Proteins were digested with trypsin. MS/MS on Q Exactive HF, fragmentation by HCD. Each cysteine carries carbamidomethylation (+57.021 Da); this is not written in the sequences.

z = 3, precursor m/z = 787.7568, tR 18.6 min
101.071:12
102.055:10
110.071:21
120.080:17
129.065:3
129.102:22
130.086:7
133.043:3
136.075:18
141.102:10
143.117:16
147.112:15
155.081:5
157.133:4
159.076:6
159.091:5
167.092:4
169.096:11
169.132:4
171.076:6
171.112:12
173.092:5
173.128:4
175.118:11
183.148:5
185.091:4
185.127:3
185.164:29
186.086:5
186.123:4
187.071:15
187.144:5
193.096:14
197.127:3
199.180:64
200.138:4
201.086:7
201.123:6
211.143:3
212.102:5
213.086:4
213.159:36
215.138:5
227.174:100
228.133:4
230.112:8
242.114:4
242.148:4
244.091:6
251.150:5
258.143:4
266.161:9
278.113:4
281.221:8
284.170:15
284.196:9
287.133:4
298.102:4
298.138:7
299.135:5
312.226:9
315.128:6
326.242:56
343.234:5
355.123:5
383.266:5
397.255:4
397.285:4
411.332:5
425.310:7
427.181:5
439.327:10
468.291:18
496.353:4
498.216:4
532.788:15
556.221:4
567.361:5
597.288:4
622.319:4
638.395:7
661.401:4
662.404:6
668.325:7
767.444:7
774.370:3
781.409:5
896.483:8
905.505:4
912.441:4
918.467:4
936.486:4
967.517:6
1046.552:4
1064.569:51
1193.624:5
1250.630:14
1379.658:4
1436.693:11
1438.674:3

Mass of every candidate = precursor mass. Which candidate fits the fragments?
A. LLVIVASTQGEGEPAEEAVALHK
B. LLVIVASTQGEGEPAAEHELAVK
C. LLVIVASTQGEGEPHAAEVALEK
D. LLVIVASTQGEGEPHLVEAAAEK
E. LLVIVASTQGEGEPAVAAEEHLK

A fits best.

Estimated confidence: 0.99
Peak identities: immonium Q = 101.071 | immonium E = 102.055 | immonium H = 110.071 | y_1-H2O = 129.102 | y_1-NH3 = 130.086 | internal PA-CO = 141.102 | internal VA-CO = 143.117 | y_1 = 147.112 | internal AL-CO = 157.133 | internal AS = 159.076 | internal PA = 169.096 | internal VA = 171.112 | internal AE-CO = 173.092 | internal AL = 185.127 | internal LV-CO = 185.164 | internal QG = 186.086 | internal GE = 187.071 | a_2 = 199.180 | internal AE = 201.086 | internal TQ-H2O = 212.102 | internal LV = 213.159 | b_2 = 227.174 | internal TQ = 230.112 | internal AVA = 242.148 | internal GEG = 244.091 | internal LH = 251.150 | internal VAS = 258.143 | y_2-H2O = 266.161 | y_2 = 284.170 | internal IVA = 284.196 | internal TQG = 287.133 | internal EPA = 298.138 | internal VIV = 312.226 | internal QGE = 315.128 | b_3 = 326.242 | internal VIVA = 383.266 | y_3 = 397.255 | a_4 = 411.332 | internal LVIV = 425.310 | internal EPAE = 427.181 | b_4 = 439.327 | y_4 = 468.291 | internal PAEEA = 498.216 | y_10²⁺ = 532.788 | y_5 = 567.361 | internal PAEEAV = 597.288 | y_6 = 638.395 | y_7 = 767.444 | y_15-NH3²⁺ = 774.370 | y_8 = 896.483 | y_18²⁺ = 912.441 | y_9 = 967.517 | y_10-H2O = 1046.552 | y_10 = 1064.569 | y_11 = 1193.624 | y_12 = 1250.630 | y_13 = 1379.658 | y_14 = 1436.693